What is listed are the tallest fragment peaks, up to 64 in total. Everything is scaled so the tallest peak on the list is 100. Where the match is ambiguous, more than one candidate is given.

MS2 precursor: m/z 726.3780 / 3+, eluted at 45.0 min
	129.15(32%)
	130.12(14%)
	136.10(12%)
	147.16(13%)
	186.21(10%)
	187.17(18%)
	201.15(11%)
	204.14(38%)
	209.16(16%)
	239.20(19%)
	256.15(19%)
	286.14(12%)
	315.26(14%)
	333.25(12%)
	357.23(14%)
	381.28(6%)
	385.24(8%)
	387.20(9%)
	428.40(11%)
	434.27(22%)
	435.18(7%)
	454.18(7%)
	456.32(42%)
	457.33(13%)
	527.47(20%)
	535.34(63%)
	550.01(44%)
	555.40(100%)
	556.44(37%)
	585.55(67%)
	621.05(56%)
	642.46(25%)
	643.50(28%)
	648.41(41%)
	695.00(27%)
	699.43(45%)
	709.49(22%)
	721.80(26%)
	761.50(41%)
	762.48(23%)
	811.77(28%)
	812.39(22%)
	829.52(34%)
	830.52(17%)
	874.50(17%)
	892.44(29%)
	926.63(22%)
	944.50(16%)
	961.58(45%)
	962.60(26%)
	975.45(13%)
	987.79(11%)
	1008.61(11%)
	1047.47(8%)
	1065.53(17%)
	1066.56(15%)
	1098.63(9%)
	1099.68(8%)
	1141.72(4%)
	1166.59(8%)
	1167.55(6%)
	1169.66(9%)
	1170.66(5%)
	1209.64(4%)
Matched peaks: 147.16 y1, 204.14 y2, 333.25 y3, 434.27 y4, 535.34 y5, 648.41 y6, 761.50 y7, 381.28 y7++, 874.50 y8, 961.58 y9, 1098.63 y10, 550.01 y10++, 1169.66 y11, 585.55 y11++, 621.05 y12++, 256.15 b2, 357.23 b3, 456.32 b4, 555.40 b5, 642.46 b6, 699.43 b7, 1008.61 b10, 987.79 b19++, 186.21 y2-H2O, 187.17 y2-NH3, 944.50 y9-NH3, 239.20 b2-NH3, 643.50 b13-H2O++, 435.18 y4 13C, 457.33 b4 13C, 556.44 b5 13C, 762.48 y7 13C, 962.60 y9 13C, 1099.68 y10 13C, 1170.66 y11 13C
Candidate sequences:
1. VRTVVSGSC(triox)AAHSLLITTEGK | fairly high
PTMs: trioxidation on C9 | Formula: C90H157N27O33S | Precursor error: -1.7 ppm | Precursor neutral mass: 2176.112 Da

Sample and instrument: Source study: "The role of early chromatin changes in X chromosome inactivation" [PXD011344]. This one is from Mus musculus. Sample details: strain: TX1072 female embryonic stem cell line or derived clone; material: embryonic stem cell nuclear extract; extract: anti-FLAG immunoprecipitation, on-bead digest. The digest was prepared with trypsin. The spectra come from Orbitrap Fusion, and fragmentation was by HCD. Expect fragment mass errors of up to 0.5 m/z.